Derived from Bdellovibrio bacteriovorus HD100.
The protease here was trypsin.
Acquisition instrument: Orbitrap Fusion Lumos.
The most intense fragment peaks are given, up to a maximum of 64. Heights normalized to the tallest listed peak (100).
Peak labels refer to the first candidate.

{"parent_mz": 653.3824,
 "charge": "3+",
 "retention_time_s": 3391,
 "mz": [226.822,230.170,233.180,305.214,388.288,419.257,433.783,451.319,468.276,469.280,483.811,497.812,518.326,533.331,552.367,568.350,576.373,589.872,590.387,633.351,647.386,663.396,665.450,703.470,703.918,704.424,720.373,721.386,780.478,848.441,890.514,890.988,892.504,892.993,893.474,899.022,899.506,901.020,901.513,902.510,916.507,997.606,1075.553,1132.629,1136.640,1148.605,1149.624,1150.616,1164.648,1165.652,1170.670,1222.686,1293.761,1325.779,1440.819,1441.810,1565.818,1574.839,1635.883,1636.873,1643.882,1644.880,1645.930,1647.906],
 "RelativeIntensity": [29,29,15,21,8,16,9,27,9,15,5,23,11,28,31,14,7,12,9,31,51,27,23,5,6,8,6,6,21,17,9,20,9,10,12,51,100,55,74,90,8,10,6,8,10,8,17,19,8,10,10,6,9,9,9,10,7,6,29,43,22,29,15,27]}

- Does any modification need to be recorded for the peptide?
  Yes, a TMTpro tag on the N-terminus and a TMTpro tag on K10.

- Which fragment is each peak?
  305.214 whole tag | 419.257 b(1) | 518.326 b(2) | 590.387 y(2)-17 | 633.351 b(3) | 647.386 parent-18^3+ | 663.396 y(8)^2+ | 703.470 y(3)-17 | 720.373 b(4) | 848.441 b(5) | 892.504 b(10)^2+ | 997.606 y(5) | 1075.553 b(7) | 1325.779 y(8) | 1440.819 y(9) | 1441.810 y(9) M+1

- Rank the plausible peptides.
  [+304.2071]-NVDSQINYLK[+304.2071]R
How sure: very strong, 99%

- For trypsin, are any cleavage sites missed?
  1; cleavage was missed after K10.

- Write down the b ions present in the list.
  b1, b2, b3, b4, b5, b7 and b10.

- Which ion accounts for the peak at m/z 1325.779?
  Assignment for m/z 1325.779: y(8), i.e. the last 8 residues (SQINYLKR), charge 1+.